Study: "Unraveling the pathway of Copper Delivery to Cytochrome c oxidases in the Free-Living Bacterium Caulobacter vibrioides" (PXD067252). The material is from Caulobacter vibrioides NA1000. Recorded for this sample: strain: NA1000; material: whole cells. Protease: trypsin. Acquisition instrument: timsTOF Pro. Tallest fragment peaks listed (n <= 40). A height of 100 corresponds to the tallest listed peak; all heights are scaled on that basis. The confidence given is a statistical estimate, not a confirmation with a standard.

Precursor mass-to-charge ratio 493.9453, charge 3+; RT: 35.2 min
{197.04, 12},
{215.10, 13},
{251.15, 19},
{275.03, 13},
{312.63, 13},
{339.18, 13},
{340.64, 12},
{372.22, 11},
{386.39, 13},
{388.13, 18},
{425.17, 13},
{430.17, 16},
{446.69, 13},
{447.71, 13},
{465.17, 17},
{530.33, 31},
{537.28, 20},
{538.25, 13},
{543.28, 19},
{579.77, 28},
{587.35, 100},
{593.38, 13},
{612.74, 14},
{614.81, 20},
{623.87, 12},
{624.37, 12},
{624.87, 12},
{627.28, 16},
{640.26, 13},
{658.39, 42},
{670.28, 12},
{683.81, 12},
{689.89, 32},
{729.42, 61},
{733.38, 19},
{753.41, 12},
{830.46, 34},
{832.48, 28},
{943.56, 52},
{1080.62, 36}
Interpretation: TNALHLTAAGEILR - 99%
Elemental formula: C64H110N20O20; Cleavages seen: 8 of 13; Protein's organism: Caulobacter vibrioides; Order taken from the database: N2-L4, E11-R14
Peak labels:
y4+: 530.33
y5+ +G: 587.35
y6+ +A: 658.39
y7+ +A: 729.42
y8+ +T: 830.46
y9+ +L: 943.56
y10+ +H: 1080.62
y13++ +NAL: 689.89
b5+: 537.28
internal-LH: 251.15